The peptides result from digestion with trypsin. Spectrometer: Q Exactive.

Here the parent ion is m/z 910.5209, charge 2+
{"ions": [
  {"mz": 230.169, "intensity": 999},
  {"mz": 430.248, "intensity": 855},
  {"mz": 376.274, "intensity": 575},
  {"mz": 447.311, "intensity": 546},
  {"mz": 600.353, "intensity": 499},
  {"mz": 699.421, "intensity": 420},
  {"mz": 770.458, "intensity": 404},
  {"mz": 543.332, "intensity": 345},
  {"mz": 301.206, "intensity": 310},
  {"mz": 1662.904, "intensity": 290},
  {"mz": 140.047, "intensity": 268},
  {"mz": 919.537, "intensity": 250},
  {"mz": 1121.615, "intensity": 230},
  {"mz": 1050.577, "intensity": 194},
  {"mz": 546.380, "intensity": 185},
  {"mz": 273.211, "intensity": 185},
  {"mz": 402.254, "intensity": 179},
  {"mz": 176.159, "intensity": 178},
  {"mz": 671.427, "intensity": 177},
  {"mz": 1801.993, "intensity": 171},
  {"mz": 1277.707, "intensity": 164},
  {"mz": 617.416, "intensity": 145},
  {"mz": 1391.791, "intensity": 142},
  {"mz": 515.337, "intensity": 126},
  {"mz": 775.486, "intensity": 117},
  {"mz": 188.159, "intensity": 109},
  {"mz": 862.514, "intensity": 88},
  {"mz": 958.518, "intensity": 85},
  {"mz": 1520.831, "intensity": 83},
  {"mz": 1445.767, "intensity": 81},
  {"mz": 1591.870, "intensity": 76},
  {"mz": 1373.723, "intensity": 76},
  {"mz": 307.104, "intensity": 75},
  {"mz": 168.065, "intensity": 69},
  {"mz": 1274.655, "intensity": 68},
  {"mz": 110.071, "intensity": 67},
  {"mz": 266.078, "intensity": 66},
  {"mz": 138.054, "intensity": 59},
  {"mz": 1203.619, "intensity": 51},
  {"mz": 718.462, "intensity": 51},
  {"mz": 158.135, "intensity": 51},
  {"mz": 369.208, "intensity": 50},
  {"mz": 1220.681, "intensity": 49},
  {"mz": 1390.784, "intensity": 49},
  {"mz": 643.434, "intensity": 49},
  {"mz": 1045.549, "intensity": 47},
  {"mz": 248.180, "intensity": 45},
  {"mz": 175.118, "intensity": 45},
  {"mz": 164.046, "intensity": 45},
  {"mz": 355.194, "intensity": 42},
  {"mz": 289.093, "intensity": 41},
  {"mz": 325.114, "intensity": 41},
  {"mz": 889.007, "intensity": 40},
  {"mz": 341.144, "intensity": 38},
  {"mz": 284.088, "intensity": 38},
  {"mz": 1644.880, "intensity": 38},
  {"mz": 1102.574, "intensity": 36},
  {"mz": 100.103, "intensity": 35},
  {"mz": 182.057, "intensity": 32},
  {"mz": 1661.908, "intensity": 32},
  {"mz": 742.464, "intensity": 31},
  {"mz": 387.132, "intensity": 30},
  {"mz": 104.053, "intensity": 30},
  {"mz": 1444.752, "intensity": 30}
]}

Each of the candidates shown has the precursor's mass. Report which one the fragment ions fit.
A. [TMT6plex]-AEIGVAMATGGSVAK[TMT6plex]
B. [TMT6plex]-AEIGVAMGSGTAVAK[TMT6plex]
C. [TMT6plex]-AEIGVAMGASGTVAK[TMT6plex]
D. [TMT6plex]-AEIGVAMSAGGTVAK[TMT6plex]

Answer: B
Totals of matched b and y ions: 18 for A, 26 for B, 20 for C and 18 for D.

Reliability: 99%
Marked peaks: intact tag 230.169, b2 430.248, y1 376.274, y2 447.311, b4 600.353, b5 699.421, b6 770.458, b3 543.332, b1 301.206, y8 919.537, y10 1121.615, y9 1050.577, y3 546.380, a1 273.211, a2 402.254, a5 671.427, y12 1277.707, y4 617.416, a3 515.337, y6 775.486, y7 862.514, b8 958.518, b13 1373.723, b12 1274.655, b11 1203.619, y5 718.462, y11 1220.681, y13 1390.784, b9 1045.549, b10 1102.574, a6 742.464, imm(M) 104.053, b14 1444.752